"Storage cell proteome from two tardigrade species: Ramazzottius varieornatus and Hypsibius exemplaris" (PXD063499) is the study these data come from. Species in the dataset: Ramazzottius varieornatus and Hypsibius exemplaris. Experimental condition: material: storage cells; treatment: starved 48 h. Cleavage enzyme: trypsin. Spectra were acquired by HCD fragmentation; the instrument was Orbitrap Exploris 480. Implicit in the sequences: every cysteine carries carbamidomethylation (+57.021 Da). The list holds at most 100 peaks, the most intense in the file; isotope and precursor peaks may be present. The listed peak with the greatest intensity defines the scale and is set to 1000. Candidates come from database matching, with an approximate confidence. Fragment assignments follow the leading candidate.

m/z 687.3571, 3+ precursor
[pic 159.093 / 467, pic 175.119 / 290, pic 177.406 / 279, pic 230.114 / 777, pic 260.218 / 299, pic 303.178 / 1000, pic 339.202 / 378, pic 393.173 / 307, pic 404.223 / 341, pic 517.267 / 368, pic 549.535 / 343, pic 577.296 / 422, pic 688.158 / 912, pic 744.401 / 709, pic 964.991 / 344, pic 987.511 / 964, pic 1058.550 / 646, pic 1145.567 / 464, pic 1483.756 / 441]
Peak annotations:
| m/z | ion |
|---|---|
| 175.119 | y1 |
| 303.178 | y2 |
| 517.267 | y4 |
| 744.401 | y6 |
| 987.511 | y8 |
| 1058.550 | y9 |
| 1145.567 | y10 |
| 1483.756 | y13 |
| 230.114 | b2 |
| 393.173 | b3 |
| 577.296 | b5 |
| 339.202 | int(PLQ) |
| 159.093 | imm W |
Proposed peptide: TQYLAPLQSAGWNLVDQR
Probability: 99%
Close rivals: nothing close
Modified residues: none
Calculated monoisotopic mass: 2059.0487 Da
Protein match: 4a-hydroxytetrahydrobiopterin dehydratase (RvY_09864-1, A0A1D1VAU2)
Location: 67-84
Species: Ramazzottius varieornatus
Measured neutral mass: 2059.049 Da